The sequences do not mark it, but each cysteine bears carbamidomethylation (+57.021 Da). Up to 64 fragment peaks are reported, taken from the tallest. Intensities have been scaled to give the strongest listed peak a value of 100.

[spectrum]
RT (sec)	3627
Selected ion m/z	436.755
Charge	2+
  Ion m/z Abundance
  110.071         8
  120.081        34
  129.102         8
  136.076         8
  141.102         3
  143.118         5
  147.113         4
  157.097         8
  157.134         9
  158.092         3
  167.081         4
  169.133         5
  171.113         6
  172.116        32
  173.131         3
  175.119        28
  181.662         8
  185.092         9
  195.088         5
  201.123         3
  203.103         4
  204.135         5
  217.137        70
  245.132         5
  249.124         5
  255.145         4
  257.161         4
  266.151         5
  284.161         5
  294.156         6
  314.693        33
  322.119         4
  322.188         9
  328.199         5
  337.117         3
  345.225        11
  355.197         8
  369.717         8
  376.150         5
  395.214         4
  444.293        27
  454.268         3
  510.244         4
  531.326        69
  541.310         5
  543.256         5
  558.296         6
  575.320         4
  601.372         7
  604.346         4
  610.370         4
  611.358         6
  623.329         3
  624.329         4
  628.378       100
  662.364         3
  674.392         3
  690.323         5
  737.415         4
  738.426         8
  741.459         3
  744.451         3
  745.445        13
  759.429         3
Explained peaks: 175.12 (y1 +R) | 345.23 (y3 +AV) | 444.29 (y4 +V) | 531.33 (y5 +S) | 628.38 (y6 +P) | 314.69 (y6 2+) | 741.46 (y7 +L) | 245.13 (b2 +ML) | 158.09 (y1-NH3) | 257.16 (y2-NH3) | 328.20 (y3-NH3) | 610.37 (y6-H2O) | 611.36 (y6-NH3) | 217.14 (a2) | 143.12 (VA-CO internal) | 157.10 (PS-CO internal) | 167.08 (PS-H2O internal) | 171.11 (VA internal) | 185.09 (PS internal) | 266.15 (PSV-H2O internal) | 284.16 (PSV internal) | 355.20 (PSVA internal) | 454.27 (PSVAV internal)
Shortlist:
* MLPSVAVR (confidence 99%)
Modifications: none
Elemental formula: C38H69N11O10S
Theoretical neutral mass: 871.4950 Da
Explained intensity: 61%
Cleavages seen: 6 of 7
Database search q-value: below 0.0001
Species: Mycobacterium tuberculosis
Order not fixed by the main ion series: A6-V7

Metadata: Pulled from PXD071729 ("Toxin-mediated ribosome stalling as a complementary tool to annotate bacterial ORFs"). The biological material was derived from Mycobacterium tuberculosis H37Rv. The enzyme used for digestion was trypsin. Which instrument? Orbitrap Eclipse.